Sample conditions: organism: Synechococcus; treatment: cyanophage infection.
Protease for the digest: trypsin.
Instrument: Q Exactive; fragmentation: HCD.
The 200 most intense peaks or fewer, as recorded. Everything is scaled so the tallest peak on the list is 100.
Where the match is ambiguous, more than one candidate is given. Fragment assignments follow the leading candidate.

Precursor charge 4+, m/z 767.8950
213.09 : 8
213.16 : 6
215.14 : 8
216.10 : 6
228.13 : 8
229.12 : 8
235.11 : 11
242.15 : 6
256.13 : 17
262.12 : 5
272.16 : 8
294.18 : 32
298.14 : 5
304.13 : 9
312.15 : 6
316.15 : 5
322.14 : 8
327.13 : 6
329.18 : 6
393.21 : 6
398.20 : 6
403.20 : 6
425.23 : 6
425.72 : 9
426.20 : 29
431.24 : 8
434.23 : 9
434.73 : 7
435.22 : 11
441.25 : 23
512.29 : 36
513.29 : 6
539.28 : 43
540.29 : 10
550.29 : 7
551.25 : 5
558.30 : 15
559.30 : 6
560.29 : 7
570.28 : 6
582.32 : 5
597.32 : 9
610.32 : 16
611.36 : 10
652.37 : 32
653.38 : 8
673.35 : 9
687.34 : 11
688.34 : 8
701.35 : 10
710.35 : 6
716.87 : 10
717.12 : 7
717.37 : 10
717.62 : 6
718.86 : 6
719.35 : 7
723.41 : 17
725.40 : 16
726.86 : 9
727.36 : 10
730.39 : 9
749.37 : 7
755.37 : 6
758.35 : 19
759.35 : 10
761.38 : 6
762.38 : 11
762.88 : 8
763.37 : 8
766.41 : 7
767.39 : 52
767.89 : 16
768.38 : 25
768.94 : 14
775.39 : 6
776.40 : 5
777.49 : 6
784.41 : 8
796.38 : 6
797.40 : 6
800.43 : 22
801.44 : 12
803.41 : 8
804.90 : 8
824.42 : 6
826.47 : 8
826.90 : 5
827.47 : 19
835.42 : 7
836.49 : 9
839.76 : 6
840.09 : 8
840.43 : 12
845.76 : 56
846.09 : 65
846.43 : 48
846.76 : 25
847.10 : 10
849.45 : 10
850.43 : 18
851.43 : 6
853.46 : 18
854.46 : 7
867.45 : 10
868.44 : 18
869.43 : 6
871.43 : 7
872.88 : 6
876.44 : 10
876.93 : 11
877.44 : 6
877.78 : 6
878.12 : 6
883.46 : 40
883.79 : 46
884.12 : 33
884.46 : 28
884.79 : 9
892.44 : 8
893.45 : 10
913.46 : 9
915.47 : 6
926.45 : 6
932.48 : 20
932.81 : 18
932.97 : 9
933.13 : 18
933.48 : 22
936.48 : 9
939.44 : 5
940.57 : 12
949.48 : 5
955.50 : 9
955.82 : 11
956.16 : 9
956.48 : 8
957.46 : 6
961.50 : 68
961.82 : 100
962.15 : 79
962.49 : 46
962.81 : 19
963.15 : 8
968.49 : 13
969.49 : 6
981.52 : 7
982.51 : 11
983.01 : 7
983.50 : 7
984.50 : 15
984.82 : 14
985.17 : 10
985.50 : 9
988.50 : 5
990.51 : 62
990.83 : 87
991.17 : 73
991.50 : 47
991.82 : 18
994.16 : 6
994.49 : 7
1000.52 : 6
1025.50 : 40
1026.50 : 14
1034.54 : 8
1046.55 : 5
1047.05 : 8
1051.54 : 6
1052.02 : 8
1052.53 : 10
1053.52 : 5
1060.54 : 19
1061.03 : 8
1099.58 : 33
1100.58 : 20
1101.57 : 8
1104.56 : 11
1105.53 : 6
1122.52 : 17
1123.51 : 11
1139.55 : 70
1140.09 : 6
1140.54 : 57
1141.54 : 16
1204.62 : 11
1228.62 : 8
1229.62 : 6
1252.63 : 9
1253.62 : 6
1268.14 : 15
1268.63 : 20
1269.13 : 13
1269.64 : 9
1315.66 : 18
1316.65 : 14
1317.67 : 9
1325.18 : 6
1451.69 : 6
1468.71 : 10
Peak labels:
  294.18 y2
  431.24 y3
  560.29 y4
  673.35 y5
  1099.58 y9
  550.29 y9²⁺
  1228.62 y10
  1315.66 y11
  726.86 y12²⁺
  762.38 y13²⁺
  826.90 y14²⁺
  876.44 y15²⁺
  982.51 y17²⁺
  1046.55 y18²⁺
  1268.14 y23²⁺
  845.76 y23³⁺
  883.46 y24³⁺
  932.48 y25³⁺
  961.50 y26³⁺
  990.51 y27³⁺
  1204.62 b12
  984.50 y8-H2O
  256.13 b3-H2O
  403.20 b4-H2O
  800.43 b16-NH3²⁺
  868.44 b17-H2O²⁺
  1025.50 b20-NH3²⁺
  767.89 prec⁴⁺
  242.15 internal-LGA
  304.13 internal-SSF-H2O
  322.14 internal-SSF
  435.22 internal-SSFL
  727.36 y12²⁺ iso1
  762.88 y13²⁺ iso1
  846.09 y23³⁺ iso1
  846.43 y23³⁺ iso2
  846.76 y23³⁺ iso3
  883.79 y24³⁺ iso1
  884.12 y24³⁺ iso2
  884.46 y24³⁺ iso3
  932.81 y25³⁺ iso1
  961.82 y26³⁺ iso1
  962.15 y26³⁺ iso2
  962.49 y26³⁺ iso3
  983.01 y17²⁺ iso1
  985.50 y8-H2O iso1
  990.83 y27³⁺ iso1
  991.17 y27³⁺ iso2
  991.50 y27³⁺ iso3
  1047.05 y18²⁺ iso1
  1100.58 y9 iso1
  1229.62 y10 iso1
  1268.63 y23²⁺ iso1
  1269.13 y23²⁺ iso2
  1269.64 y23²⁺ iso3
ID: VSSFLGAEADKVLVEAHSEPSELLEHFK
Probability correct: 99%
Mods: none | Molecular formula: C138H214N34O45 | Mass error: +0.2 ppm | Explained intensity: 47% | Bond coverage: 19 of 27